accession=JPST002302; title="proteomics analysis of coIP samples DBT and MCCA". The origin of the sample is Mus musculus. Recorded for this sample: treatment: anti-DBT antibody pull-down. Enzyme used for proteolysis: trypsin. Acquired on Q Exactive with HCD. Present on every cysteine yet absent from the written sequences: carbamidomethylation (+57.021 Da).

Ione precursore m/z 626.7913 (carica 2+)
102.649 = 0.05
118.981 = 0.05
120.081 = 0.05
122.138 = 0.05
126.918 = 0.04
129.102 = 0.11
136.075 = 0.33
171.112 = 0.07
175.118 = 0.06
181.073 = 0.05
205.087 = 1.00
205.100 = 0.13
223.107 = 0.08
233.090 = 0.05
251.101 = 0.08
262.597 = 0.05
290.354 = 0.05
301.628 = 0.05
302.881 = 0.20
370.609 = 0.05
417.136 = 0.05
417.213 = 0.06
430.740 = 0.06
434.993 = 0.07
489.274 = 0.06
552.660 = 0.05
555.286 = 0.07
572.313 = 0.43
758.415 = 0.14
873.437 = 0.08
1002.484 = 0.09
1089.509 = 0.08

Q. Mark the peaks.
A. {"175.118": "y1 +R", "572.313": "y5", "758.415": "y7 +SV", "873.437": "y8 +N[+0.9840]", "1002.484": "y9 +E", "1089.509": "y10 +S", "251.101": "b2 +YS", "555.286": "y5-NH3", "233.090": "b2-H2O", "223.107": "a2", "136.075": "imm Y"}

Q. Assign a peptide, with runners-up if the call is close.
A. YSEN[+0.9840]SVPATQR (secure, 99%)

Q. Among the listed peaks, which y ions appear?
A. y1, y5, y7, y8, y9 and y10.

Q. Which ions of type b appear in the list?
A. b2.

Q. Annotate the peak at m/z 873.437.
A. m/z 873.437 is due to y8, that is, the last 8 residues (NSVPATQR), charge 1+.